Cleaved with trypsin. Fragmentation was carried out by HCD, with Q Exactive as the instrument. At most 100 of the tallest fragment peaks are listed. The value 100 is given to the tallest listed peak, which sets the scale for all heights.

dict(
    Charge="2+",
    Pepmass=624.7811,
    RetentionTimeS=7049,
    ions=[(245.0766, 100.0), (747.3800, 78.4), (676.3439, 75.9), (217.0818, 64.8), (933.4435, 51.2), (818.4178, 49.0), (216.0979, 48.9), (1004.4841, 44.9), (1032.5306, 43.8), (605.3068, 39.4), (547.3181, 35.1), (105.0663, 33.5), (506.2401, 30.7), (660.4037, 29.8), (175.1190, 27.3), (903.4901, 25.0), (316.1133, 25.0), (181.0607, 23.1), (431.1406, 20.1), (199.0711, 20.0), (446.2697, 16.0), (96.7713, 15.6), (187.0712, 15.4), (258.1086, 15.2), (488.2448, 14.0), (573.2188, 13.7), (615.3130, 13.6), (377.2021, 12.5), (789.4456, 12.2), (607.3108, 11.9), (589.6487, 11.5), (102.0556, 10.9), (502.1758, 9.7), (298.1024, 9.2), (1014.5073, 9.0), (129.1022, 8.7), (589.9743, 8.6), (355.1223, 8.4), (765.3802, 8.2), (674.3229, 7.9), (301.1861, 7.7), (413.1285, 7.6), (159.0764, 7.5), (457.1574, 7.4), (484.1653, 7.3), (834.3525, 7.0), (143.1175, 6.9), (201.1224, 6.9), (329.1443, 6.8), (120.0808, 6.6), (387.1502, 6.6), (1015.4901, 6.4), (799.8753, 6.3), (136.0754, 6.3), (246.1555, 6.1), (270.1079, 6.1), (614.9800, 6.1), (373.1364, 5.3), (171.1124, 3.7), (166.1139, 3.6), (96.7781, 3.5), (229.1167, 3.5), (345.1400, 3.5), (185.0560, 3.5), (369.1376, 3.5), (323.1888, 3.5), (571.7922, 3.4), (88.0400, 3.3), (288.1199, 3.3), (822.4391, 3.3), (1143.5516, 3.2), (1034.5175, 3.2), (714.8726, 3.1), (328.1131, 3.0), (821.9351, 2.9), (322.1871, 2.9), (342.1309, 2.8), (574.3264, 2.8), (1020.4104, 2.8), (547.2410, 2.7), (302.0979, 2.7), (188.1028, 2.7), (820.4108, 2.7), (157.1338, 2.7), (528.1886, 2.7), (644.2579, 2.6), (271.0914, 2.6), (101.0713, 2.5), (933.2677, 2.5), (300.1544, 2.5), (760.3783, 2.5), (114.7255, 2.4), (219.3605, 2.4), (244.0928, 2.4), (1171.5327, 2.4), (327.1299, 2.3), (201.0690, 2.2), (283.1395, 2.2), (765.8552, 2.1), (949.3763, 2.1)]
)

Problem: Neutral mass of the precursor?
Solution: 1247.548 Da, where the mass equals 2 times (m/z − 1.00728).

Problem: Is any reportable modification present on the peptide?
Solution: No modifications to list.

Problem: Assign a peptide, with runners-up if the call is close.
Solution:
- DEADAAAVEAMR - very high

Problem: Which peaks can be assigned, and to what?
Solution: a1 (88.04), imm. E (102.06), internal-AV-28 (143.12), internal-AD-28 (159.08), internal-AV (171.11), y1 (175.12), internal-AD (187.07), internal-VE-28 (201.12), a2 (217.08), internal-VE (229.12), b2 (245.08), internal-ADA (258.11), a3 (288.12), b3-18 (298.10), internal-AVE (300.15), b3 (316.11), internal-ADAA (329.14), internal-EADA (387.15), b4-18 (413.13), b4 (431.14), b5-18 (484.17), b5 (502.18), y4 (506.24), b6 (573.22), y5 (605.31), b7 (644.26), y6 (676.34), y7 (747.38), y8 (818.42), y9 (933.44), y10 (1004.48)

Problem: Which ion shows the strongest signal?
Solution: The signal at m/z 245.0766 corresponds to b2, namely the first 2 residues (DE), charge 1+.

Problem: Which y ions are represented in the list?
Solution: y1, y4, y5, y6, y7, y8, y9 and y10.